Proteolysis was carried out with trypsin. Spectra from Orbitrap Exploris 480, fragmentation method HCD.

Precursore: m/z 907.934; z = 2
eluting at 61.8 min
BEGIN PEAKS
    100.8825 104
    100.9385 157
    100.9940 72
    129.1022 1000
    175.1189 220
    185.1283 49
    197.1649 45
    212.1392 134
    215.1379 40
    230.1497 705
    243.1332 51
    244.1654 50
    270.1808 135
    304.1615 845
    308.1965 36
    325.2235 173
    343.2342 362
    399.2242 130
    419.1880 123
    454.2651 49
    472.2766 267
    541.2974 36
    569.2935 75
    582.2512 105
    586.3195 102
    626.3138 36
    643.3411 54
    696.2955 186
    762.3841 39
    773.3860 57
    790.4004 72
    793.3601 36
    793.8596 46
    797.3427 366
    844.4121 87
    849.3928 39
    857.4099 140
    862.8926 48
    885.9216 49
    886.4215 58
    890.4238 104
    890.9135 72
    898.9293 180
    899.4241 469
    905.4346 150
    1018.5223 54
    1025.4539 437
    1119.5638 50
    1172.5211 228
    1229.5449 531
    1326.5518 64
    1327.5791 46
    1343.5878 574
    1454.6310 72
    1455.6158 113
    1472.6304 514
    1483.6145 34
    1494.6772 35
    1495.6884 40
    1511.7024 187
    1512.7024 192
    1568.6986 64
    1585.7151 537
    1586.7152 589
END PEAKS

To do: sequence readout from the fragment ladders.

The precursor m/z of 907.934 at charge 2+ translates to a neutral mass of 1813.853 Da.

y ions: C-terminus first, starting mass water plus a proton (19.018):
y1 175.1189: +156.1011 = R
y2 304.1615: +129.0426 = E
y3 419.1880: +115.0265 = D
y4 582.2512: +163.0632 = Y
y5 696.2955: +114.0443 = N
y6 797.3427: +101.0472 = T
y8 1025.4539: +228.1112 = perhaps D + L/I, or E + V, or M + P (order unknown)
y9 1172.5211: +147.0672 = F
y10 1229.5449: +57.0238 = G
y11 1343.5878: +114.0429 = N
y12 1472.6304: +129.0426 = E
y13 1585.7151: +113.0847 = L/I
MH+ - last y ion: 229.15 = perhaps K + T (order unknown)

From the N-terminus, the b series, with one proton (1.007) as its origin:
b2 230.1497: +229.1424 = perhaps K + T (order unknown)
b3 343.2342: +113.0845 = L/I
b4 472.2766: +129.0424 = E
b5 586.3195: +114.0429 = N
b6 643.3411: +57.0216 = G
b8 905.4346: +262.0935 = perhaps D + F, or M + M (order unknown)
b9 1018.5223: +113.0877 = L/I
b10 1119.5638: +101.0415 = T
b ion 1511.7024: +392.1386 = an unassigned stretch
Beyond the last b ion, up to the whole peptide (MH+, less water): 285.15 = perhaps E + R, or V + W (order unknown)

b 905.4346 plus y 1025.4539 differs from the neutral mass plus two protons by 115.02 = D

Result: {229.1424}LENGFDLTNYDER, incomplete where a mass is shown. L stands for leucine or isoleucine, which have the same mass.

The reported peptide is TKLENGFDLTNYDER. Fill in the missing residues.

- TK: calculated 229.143, observed 229.1424
Total: 1813.848 Da calculated, 1813.853 Da from the precursor.

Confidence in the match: almost certain, 99%
Matched peaks:
- 175.1189: y1+
- 212.1392: b2-H2O+
- 215.1379: internal-LT
- 230.1497: b2+
- 243.1332: internal-LE
- 304.1615: y2+
- 325.2235: b3-H2O+
- 343.2342: b3+
- 419.1880: y3+
- 454.2651: b4-H2O+
- 472.2766: b4+
- 569.2935: b5-NH3+
- 582.2512: y4+
- 586.3195: b5+
- 626.3138: b6-NH3+
- 643.3411: b6+
- 696.2955: y5+
- 773.3860: b7-NH3+
- 793.3601: y13++
- 793.8596: y13++ isotope
- 797.3427: y6+
- 857.4099: y14++
- 898.9293: p-H2O++
- 899.4241: p-NH3++
- 905.4346: b8+
- 1018.5223: b9+
- 1025.4539: y8+
- 1119.5638: b10+
- 1172.5211: y9+
- 1229.5449: y10+
- 1326.5518: y11-NH3+
- 1343.5878: y11+
- 1454.6310: y12-H2O+
- 1472.6304: y12+
- 1494.6772: b13-NH3+
- 1495.6884: b13-NH3+ isotope
- 1511.7024: b13+
- 1512.7024: b13+ isotope
- 1568.6986: y13-NH3+
- 1585.7151: y13+
- 1586.7152: y13+ isotope